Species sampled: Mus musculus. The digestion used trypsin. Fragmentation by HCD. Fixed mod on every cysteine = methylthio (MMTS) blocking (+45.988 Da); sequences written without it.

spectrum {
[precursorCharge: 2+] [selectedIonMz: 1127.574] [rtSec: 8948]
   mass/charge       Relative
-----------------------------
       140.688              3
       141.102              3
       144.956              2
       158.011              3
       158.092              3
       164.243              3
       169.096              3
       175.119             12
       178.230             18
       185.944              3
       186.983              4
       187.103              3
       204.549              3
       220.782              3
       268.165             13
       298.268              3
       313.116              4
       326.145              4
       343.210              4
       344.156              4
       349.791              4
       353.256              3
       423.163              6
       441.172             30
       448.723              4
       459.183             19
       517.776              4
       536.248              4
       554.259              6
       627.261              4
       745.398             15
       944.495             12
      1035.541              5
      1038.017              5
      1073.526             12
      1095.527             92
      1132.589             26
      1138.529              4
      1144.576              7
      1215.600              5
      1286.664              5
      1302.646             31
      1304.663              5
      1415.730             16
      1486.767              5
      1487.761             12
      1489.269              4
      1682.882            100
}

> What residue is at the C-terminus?
R, arginine.

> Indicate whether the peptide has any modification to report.
No modifications to list.

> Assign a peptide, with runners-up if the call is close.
{"DGGTGAIPVAISAAEGAAPYAAPAR": "99%"}

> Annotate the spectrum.
y1 = 175.119, y3 = 343.210, y7 = 745.398, y10 = 944.495, y12 = 1144.576, y14 = 1302.646, y15 = 1415.730, y16 = 1486.767, y18 = 1682.882, b6 = 459.183, y1-17 = 158.092, b4-18 = 313.116, b6-18 = 441.172, b7-18 = 554.259, int AP-28 = 141.102, int AP = 169.096, int PVA = 268.165

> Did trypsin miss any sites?
None were missed.

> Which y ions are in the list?
y1, y3, y7, y10, y12, y14, y15, y16 and y18.

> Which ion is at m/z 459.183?
mz=459.183; ion=b6; description=the first 6 residues (DGGTGA), charge 1+